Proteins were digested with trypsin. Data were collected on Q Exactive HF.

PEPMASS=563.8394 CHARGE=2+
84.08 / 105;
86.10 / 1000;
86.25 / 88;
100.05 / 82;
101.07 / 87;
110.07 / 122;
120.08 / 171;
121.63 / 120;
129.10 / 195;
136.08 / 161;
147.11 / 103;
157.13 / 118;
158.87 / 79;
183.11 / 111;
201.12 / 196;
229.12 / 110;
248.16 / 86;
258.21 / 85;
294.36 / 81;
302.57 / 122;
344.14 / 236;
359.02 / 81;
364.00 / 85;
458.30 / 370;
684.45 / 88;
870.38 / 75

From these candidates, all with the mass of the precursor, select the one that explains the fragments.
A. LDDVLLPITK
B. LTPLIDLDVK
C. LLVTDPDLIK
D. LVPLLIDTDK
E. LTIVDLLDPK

Best fit: A

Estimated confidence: almost certain, 99%
Interpreted peaks: K-NH3 immonium (84.08); L/I immonium (86.10); y1-H2O (129.10); y1 (147.11); a2 (201.12); b2 (229.12); y2 (248.16); b3 (344.14); y4 (458.30)